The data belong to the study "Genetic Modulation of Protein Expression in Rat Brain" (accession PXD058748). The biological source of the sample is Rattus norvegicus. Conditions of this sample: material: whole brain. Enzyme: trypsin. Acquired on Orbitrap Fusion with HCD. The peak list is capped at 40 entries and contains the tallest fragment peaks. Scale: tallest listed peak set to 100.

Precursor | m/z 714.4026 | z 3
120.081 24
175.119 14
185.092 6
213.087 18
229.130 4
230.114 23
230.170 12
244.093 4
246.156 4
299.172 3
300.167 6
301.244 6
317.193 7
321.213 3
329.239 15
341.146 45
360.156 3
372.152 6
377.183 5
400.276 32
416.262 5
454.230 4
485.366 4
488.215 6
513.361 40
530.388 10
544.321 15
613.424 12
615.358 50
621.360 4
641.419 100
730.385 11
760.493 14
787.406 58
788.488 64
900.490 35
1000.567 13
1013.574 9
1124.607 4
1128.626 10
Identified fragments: 120.081 [imm(F)], 175.119 [y1], 185.092 [int PD-CO], 213.087 [int PD], 229.130 [y2-NH3], 230.170 [tag ion], 244.093 [int DQ], 246.156 [y2], 299.172 [int AGAV], 300.167 [y3-NH3], 301.244 [a1], 317.193 [y3], 329.239 [b1], 341.146 [int PDQ], 360.156 [int FPD], 400.276 [b2], 416.262 [y4], 454.230 [int PDQL], 485.366 [a3], 488.215 [int QFPD], 513.361 [b3], 544.321 [y6], 613.424 [a4], 615.358 [y7], 641.419 [b4], 730.385 [y8], 760.493 [a5], 787.406 [y9], 788.488 [b5], 900.490 [y10], 1000.567 [b7], 1013.574 [y11], 1124.607 [y12-NH3], 1128.626 [b8]
Putative IDs:
1) [+229.1629]-VALQFPDQLLGDAGAVAAR (firm)
Molecular formula: C93[13C]4H158N25[15N]O28; Theoretical neutral mass: 2140.1843 Da; Matched intensity: 93%; Bond coverage: 16 of 18; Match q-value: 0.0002; Source protein: 2-(3-amino-3-carboxypropyl)histidine synthase subunit 2 (Dph2, Q568Y2); Stretches of unproven order: P6-D7, G14-A15